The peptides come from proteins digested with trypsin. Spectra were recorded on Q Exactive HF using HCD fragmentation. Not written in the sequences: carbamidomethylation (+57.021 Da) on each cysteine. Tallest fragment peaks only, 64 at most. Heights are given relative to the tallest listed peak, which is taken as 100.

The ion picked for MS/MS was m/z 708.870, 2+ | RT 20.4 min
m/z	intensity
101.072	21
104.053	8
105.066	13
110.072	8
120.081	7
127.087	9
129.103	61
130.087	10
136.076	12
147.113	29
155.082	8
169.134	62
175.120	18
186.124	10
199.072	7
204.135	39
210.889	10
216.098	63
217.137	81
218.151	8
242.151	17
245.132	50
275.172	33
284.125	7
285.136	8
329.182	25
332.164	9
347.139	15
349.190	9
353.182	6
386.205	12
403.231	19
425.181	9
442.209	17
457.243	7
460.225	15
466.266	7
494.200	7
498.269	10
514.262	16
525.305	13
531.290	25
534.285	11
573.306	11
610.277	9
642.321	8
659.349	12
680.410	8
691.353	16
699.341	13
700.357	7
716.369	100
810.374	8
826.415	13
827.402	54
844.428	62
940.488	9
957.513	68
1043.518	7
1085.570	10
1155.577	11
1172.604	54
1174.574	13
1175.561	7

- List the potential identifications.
  LMSQLQGQQQAGK, confident

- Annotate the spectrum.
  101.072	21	Imm-Q
104.053	8	Imm-M
105.066	13	?
110.072	8	?
120.081	7	?
127.087	9	?
129.103	61	y1-H2O
130.087	10	y1-NH3
136.076	12	?
147.113	29	y1
155.082	8	?
169.134	62	?
175.120	18	?
186.124	10	y2-H2O
199.072	7	?
204.135	39	y2
210.889	10	?
216.098	63	SQ internal
217.137	81	a2
218.151	8	?
242.151	17	QL internal
245.132	50	b2
275.172	33	y3
284.125	7	?
285.136	8	?
329.182	25	SQL internal
332.164	9	b3
347.139	15	MSQ internal
349.190	9	?
353.182	6	?
386.205	12	y4-NH3
403.231	19	y4
425.181	9	?
442.209	17	b4-H2O
457.243	7	SQLQ internal
460.225	15	b4
466.266	7	?
494.200	7	?
498.269	10	?
514.262	16	y5-NH3
525.305	13	?
531.290	25	y5
534.285	11	?
573.306	11	b5
610.277	9	?
642.321	8	y6-NH3
659.349	12	y6
680.410	8	?
691.353	16	?
699.341	13	y7-NH3
700.357	7	p-NH3^2+
716.369	100	y7
810.374	8	?
826.415	13	?
827.402	54	y8-NH3
844.428	62	y8
940.488	9	y9-NH3
957.513	68	y9
1043.518	7	?
1085.570	10	y10
1155.577	11	y11-NH3
1172.604	54	y11
1174.574	13	?
1175.561	7	?

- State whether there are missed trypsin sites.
  None.

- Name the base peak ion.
  m/z 716.369 represents y7, namely the last 7 residues (GQQQAGK), charge 1+.

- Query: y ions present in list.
  y1, y2, y3, y4, y5, y6, y7, y8, y9, y10 and y11.